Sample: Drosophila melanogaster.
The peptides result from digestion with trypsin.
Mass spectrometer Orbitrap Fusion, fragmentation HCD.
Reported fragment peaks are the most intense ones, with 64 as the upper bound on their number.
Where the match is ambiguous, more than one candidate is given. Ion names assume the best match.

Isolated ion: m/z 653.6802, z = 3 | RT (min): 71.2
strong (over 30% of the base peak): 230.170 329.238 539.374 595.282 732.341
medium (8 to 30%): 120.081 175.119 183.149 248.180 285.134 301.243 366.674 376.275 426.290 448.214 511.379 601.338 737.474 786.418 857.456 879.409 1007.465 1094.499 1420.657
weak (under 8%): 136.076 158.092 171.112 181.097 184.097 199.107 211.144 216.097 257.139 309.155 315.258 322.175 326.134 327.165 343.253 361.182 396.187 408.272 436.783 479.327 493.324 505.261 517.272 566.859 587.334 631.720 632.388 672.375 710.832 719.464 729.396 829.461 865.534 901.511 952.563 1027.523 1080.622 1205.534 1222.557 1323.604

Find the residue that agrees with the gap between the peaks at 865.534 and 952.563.
The peaks are 87.029 apart, matching serine (S) with residue mass 87.032.

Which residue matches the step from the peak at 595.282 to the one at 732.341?
The distance between the peaks is 137.059, which fits the residue mass of histidine (H), 137.059.

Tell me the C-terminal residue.
Residue: arginine (R).

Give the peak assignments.
* 175.119 = y1
* 361.182 = y3
* 181.097 = y3(2+)
* 448.214 = y4
* 595.282 = y5
* 732.341 = y6
* 366.674 = y6(2+)
* 879.409 = y7
* 1007.465 = y8
* 1094.499 = y9
* 1222.557 = y10
* 1323.604 = y11
* 1420.657 = y12
* 710.832 = y12(2+)
* 329.238 = b1
* 426.290 = b2
* 539.374 = b3
* 737.474 = b5
* 865.534 = b6
* 952.563 = b7
* 1080.622 = b8
* 158.092 = y1-17
* 216.097 = y4-17(2+)
* 1205.534 = y10-17
* 719.464 = b5-18
* 301.243 = a1
* 511.379 = a3
* 171.112 = PT-28 internal
* 183.149 = PI-28 internal
* 199.107 = PT internal
* 211.144 = PI internal
* 257.139 = FH-28 internal
* 285.134 = FH internal
* 309.155 = PTQ-18 internal
* 327.165 = PTQ internal
* 120.081 = immonium F
* 230.170 = cleaved tag

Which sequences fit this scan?
(+229.16)-VPIPTQSQFHFSGER (very strong)

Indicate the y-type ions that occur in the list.
y1, y3, y4, y5, y6, y7, y8, y9, y10, y11 and y12.

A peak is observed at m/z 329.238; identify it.
The peak at m/z 329.238 is b1: the first residue (V), charge 1+.

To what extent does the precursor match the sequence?
m/z (calc) = 653.6810; error = -1.3 ppm.